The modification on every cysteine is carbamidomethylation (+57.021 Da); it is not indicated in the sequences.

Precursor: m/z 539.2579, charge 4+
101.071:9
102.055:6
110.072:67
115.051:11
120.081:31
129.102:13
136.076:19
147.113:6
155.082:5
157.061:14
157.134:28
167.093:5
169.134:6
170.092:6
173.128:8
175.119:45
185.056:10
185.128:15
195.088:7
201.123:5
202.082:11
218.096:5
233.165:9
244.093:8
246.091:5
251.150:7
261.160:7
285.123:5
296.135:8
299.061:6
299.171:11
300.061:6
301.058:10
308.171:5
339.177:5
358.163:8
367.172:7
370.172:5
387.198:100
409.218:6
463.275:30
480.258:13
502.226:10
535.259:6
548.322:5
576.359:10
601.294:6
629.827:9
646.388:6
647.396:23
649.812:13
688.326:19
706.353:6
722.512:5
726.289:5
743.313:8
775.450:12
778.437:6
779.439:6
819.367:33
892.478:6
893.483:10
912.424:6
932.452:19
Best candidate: SNGM[Oxidation]HSLIATGHLMSVDPDR (0.99)
PTMs: oxidation on M4; Monoisotopic mass: 2152.9994 Da; Precursor mass error: +1.4 ppm; Cleavages seen: 11 of 19; Protein match: Pre-rRNA-processing protein TSR1 homolog (TSR1, Q2NL82); Measured neutral mass: 2153.002 Da; Order not shown by the fragments: S1-N2, G3-L7, A9-G11, P18-D19
Matched peaks:
101.071:9 <unassigned>
102.055:6 <unassigned>
110.072:67 <Imm-H>
115.051:11 <unassigned>
120.081:31 <unassigned>
129.102:13 <unassigned>
136.076:19 <unassigned>
147.113:6 <unassigned>
155.082:5 <unassigned>
157.061:14 <unassigned>
157.134:28 <internal IA-CO>
167.093:5 <internal GH-CO>
169.134:6 <unassigned>
170.092:6 <unassigned>
173.128:8 <internal SL-CO>
175.119:45 <y1>
185.056:10 <b2-NH3>
185.128:15 <internal IA>
195.088:7 <internal GH>
201.123:5 <internal SL>
202.082:11 <b2>
218.096:5 <unassigned>
233.165:9 <unassigned>
244.093:8 <unassigned>
246.091:5 <unassigned>
251.150:7 <internal HL>
261.160:7 <unassigned>
285.123:5 <unassigned>
296.135:8 <internal TGH>
299.061:6 <unassigned>
299.171:11 <unassigned>
300.061:6 <unassigned>
301.058:10 <unassigned>
308.171:5 <internal GHL>
339.177:5 <unassigned>
358.163:8 <unassigned>
367.172:7 <internal ATGH>
370.172:5 <y3-NH3>
387.198:100 <y3>
409.218:6 <internal TGHL>
463.275:30 <unassigned>
480.258:13 <unassigned>
502.226:10 <y4>
535.259:6 <y9^2+>
548.322:5 <unassigned>
576.359:10 <unassigned>
601.294:6 <y5>
629.827:9 <unassigned>
646.388:6 <unassigned>
647.396:23 <unassigned>
649.812:13 <y12^2+>
688.326:19 <y6>
706.353:6 <y13^2+>
722.512:5 <unassigned>
726.289:5 <b7-NH3>
743.313:8 <b7>
775.450:12 <unassigned>
778.437:6 <unassigned>
779.439:6 <unassigned>
819.367:33 <y7>
892.478:6 <unassigned>
893.483:10 <unassigned>
912.424:6 <unassigned>
932.452:19 <y8>

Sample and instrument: The material is from Homo sapiens. Recorded for this sample: strain: HEK293; material: cells; method: SILAC labelling; fraction: 10. Peptides were produced with trypsin as the protease. How were the ions fragmented? By HCD.